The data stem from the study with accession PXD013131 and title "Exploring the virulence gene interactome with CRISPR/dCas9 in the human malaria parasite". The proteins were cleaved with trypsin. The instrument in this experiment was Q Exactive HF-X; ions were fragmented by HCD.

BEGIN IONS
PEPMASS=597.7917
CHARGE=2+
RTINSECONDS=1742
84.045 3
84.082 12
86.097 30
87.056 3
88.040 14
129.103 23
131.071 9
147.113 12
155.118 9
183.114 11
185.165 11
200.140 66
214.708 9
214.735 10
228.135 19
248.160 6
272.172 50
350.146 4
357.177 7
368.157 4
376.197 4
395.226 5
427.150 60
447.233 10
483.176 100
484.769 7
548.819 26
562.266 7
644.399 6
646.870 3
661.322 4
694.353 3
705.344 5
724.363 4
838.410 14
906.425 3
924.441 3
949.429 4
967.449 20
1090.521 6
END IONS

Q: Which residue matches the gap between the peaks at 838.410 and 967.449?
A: The match is glutamate (E): gap 129.039, residue mass 129.043.

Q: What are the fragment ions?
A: 147.113 y1; 248.160 y2; 395.226 y3; 724.363 y6; 838.410 y7; 967.449 y8; 228.135 b2; 357.177 b3; 129.103 y1-H2O; 949.429 y8-H2O; 87.056 a1; 200.140 a2; 84.045 imm E-H2O; 84.082 imm K-NH3; 86.097 imm L/I

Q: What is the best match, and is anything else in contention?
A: NLENNNTFTK [high]

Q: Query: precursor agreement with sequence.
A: The mass error is +1.0 ppm, as the calculated m/z is 597.7911.

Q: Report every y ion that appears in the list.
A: y1, y2, y3, y6, y7 and y8.

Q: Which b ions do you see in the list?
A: b2 and b3.

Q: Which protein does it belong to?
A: Uncharacterized protein (PF3D7_0811600, Q8IAV1), residues 89 to 98.